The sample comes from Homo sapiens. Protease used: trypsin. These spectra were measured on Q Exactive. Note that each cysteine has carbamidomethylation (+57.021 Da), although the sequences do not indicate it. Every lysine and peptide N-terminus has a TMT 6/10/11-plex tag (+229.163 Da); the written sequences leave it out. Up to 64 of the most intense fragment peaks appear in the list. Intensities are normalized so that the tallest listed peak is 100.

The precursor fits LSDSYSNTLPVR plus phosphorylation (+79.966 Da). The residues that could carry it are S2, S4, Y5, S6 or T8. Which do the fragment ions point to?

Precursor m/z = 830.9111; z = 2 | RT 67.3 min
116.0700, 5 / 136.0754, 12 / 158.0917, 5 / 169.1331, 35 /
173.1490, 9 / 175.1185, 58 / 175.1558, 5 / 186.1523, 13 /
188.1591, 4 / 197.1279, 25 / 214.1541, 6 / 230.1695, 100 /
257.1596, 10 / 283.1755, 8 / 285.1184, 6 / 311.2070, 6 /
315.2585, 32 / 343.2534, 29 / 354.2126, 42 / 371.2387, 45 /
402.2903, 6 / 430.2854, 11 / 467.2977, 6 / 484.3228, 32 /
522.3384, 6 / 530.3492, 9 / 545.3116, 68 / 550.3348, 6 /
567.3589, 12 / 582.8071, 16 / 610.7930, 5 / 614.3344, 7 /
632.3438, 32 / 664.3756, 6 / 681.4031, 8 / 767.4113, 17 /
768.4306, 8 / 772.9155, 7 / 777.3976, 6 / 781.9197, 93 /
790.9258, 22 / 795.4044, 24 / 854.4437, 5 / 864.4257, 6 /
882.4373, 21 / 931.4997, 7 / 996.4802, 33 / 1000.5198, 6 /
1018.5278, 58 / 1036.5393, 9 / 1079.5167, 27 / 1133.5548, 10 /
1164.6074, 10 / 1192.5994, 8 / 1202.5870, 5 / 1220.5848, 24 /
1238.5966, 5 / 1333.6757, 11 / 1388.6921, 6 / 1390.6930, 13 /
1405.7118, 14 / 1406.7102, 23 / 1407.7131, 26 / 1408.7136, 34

Supporting ion data: b6 at 882.4373 and b7 at 996.4802. Fit: T8, not S6. Agreement with b5 at 795.4044, b6 at 882.4373 and b7 at 996.4802 is found for T8 but not for Y5. The observation of b4 at 632.3438, b5 at 795.4044 and b7 at 996.4802 is consistent with T8 and inconsistent with S4. The modification sits at T8, so the peptide is LSDSYSNT[Phospho]LPVR.

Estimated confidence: confident
Fragment matches: y1 (175.1185); y3 (371.2387); y4 (484.3228); b1 (343.2534); b2 (430.2854); b3 (545.3116); b4 (632.3438); b5 (795.4044); b6 (882.4373); b7 (996.4802); y1-NH3 (158.0917); y2-NH3 (257.1596); y3-NH3 (354.2126); y4-NH3 (467.2977); y5-H3PO4 (567.3589); y6-H3PO4 (681.4031); y7-H3PO4 (768.4306); y8-H3PO4 (931.4997); y9-H3PO4 (1018.5278); y10-H3PO4 (1133.5548); y11-H3PO4 (1220.5848); y11-H3PO4(2+) (610.7930); b4-H2O (614.3344); b5-H2O (777.3976); b6-H2O (864.4257); b8-H3PO4 (1079.5167); b9-H3PO4 (1192.5994); a1 (315.2585); a2 (402.2903); a5 (767.4113); a6 (854.4437); prec-H3PO4(2+) (781.9197); internal PV-CO (169.1331); internal PV (197.1279); Y immonium (136.0754); cleaved tag (230.1695)